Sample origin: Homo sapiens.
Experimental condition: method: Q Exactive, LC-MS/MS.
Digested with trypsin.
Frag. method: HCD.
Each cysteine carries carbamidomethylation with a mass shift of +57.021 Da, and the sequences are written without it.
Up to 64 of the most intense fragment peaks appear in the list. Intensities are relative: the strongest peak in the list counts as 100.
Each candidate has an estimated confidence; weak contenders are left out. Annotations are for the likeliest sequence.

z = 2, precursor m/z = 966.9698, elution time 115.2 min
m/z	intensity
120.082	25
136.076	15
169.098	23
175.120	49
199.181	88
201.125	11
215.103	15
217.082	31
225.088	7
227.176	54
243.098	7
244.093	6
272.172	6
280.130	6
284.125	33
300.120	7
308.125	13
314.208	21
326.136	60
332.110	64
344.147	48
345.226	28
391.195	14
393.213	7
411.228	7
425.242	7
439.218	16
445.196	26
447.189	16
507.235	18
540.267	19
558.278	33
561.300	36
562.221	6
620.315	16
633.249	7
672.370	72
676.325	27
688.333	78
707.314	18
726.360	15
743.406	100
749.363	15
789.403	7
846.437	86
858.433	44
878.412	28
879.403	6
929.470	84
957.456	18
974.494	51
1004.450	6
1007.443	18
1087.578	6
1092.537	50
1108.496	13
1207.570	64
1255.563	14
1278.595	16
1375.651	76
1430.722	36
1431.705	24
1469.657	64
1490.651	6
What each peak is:
m/z 136.076: imm. Y
m/z 169.098: int(PA)
m/z 175.120: y1
m/z 199.181: a2
m/z 201.125: int(LS)
m/z 217.082: int(SE)
m/z 227.176: b2
m/z 284.125: int(DPA)
m/z 314.208: b3
m/z 332.110: int(SED)
m/z 345.226: y3
m/z 425.242: b4-H2O
m/z 445.196: int(LSED)
m/z 447.189: int(PAN[Deamidated]Y)
m/z 540.267: b5-H2O
m/z 558.278: b5
m/z 633.249: int(PAN[Deamidated]YAD)
m/z 672.370: y6
m/z 688.333: y13²⁺
m/z 726.360: b7
m/z 743.406: y7
m/z 858.433: y8
m/z 929.470: y9
m/z 1004.450: b9
m/z 1092.537: y10
m/z 1207.570: y11
m/z 1278.595: y12
m/z 1375.651: y13
Assignment: LLSEDPAN[Deamidated]YADAPTEGIR (confident, 99%)
Mods: deamidation on N8
Bond coverage: 12 of 17
From protein: 5-oxoprolinase (OPLAH, O14841)
Location: 35-52
Protein's organism: Homo sapiens